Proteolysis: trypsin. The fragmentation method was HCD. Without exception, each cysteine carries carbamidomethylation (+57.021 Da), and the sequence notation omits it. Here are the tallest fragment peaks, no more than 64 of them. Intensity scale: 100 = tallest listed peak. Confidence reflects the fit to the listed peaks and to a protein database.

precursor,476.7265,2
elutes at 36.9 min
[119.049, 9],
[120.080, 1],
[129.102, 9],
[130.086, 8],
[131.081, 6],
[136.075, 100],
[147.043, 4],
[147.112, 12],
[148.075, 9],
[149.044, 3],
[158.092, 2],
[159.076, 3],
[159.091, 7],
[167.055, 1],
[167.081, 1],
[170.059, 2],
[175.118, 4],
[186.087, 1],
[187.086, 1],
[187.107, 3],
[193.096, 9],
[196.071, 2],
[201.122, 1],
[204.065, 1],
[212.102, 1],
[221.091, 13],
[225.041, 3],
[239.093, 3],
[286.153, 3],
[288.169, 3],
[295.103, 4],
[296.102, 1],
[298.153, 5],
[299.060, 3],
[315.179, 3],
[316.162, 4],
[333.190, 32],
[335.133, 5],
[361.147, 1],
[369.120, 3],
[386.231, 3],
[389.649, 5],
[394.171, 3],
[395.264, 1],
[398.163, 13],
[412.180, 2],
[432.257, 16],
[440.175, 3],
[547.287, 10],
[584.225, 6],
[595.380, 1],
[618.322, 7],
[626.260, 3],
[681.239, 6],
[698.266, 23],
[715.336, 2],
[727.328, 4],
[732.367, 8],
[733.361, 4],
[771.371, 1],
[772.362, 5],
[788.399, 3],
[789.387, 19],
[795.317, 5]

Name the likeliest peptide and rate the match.
YGNAN[Deamidated]VWK 0.99

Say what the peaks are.
imm Y	136.075
y2	333.190
y7	789.387
y3	432.257
b2	221.091
y1	147.112
y4	547.287
a2	193.096
y1-H2O	129.102
y6	732.367
y1-NH3	130.086
y5	618.322
imm W	159.091
y7-NH3	772.362
b3	335.133
y2-NH3	316.162
internal VW	286.153
y2-H2O	315.179
y6-NH3	715.336
internal NA-CO	158.092
internal NA	186.087

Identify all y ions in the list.
y1, y2, y3, y4, y5, y6 and y7.

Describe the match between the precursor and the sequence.
Theory gives m/z 476.7298; the error is then -6.9 ppm.

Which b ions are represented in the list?
b2 and b3.

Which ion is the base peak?
m/z 136.075 is labelled imm Y, which refers to the immonium ion of tyrosine.